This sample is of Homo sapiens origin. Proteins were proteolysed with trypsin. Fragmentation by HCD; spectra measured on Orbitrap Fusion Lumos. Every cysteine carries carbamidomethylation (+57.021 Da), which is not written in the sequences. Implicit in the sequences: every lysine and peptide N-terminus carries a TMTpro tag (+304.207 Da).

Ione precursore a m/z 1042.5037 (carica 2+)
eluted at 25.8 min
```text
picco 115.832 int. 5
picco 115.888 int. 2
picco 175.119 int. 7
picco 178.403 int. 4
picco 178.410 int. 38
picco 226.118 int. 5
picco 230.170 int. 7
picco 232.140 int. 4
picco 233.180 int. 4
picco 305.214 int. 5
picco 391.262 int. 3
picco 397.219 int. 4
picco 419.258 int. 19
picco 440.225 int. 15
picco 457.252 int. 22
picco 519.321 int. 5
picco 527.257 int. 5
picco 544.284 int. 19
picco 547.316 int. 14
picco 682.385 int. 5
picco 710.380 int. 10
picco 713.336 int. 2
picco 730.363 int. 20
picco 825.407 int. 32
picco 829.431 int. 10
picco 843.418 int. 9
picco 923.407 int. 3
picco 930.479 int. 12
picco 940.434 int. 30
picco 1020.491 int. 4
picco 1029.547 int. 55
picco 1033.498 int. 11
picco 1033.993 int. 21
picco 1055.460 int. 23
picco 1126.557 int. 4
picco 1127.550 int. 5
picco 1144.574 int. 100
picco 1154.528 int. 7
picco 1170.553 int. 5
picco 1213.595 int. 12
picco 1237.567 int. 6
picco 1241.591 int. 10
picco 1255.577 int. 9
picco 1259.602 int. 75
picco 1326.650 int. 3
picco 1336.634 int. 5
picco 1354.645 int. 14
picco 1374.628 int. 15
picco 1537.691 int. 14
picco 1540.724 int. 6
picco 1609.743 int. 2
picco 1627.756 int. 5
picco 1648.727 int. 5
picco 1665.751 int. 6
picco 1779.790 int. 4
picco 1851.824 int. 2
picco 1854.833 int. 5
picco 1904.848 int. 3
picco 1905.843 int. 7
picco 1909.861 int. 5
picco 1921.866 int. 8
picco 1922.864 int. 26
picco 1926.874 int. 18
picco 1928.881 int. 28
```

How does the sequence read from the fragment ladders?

The precursor, m/z 1042.5037 with charge state 2+, has neutral mass 2082.993 Da.

From the C-terminus, the y series, with water plus one proton (19.018) as its origin:
y1 175.119: +156.101 = R
y2 232.140: +57.021 = G
y4 457.252: +225.112 = a gap that could be P + Q
y5 544.284: +87.032 = S
y6 730.363: +186.079 = W
y7 829.431: +99.068 = V
y8 930.479: +101.048 = T
y9 1029.547: +99.068 = V
y10 1144.574: +115.027 = D
y11 1259.602: +115.028 = a mass that would fit D
y12 1374.628: +115.026 = D
y13 1537.691: +163.063 = Y
y14 1665.751: +128.060 = Q
Step from the last y ion to MH+: 418.25 = N with the terminal +304.21

For the b series, read from the N-terminus and start from a proton (1.007):
b1 419.258: +418.251 = N with the terminal +304.21
b2 547.316: +128.058 = Q
b3 710.380: +163.064 = Y
b4 825.407: +115.027 = D
b5 940.434: +115.027 = a mass that would fit D
b6 1055.460: +115.026 = D
b7 1154.528: +99.068 = V
b8 1255.577: +101.049 = T
b9 1354.645: +99.068 = V
b10 1540.724: +186.079 = W
b11 1627.756: +87.032 = S

Reading, N- to C-terminus: NQYD[115.027]DVTVWS[225.112]GR (unresolved stretches are given as masses).

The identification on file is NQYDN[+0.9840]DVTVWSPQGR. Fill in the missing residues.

The gap of 115.027 is N[+0.9840], calculated 115.027.
The gap of 225.112 is PQ, calculated 225.111.
The whole peptide comes to 2082.993 Da, against 2082.993 measured.

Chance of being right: 99%
Fragment ions:
175.119  y1
226.118  internal PQ
232.140  y2
305.214  tag ion
391.262  a1
419.258  b1
440.225  y4-NH3
457.252  y4
519.321  a2
527.257  y5-NH3
544.284  y5
547.316  b2
682.385  a3
710.380  b3
713.336  y6-NH3
730.363  y6
825.407  b4
829.431  y7
923.407  b5-NH3
930.479  y8
940.434  b5
1029.547  y9
1033.498  precursor-H2O++
1033.993  precursor-NH3++
1055.460  b6
1126.557  y10-H2O
1127.550  y10-NH3
1144.574  y10
1154.528  b7
1237.567  b8-H2O
1241.591  y11-H2O
1255.577  b8
1259.602  y11
1326.650  a9
1336.634  b9-H2O
1354.645  b9
1374.628  y12
1537.691  y13
1540.724  b10
1609.743  b11-H2O
1627.756  b11
1648.727  y14-NH3
1665.751  y14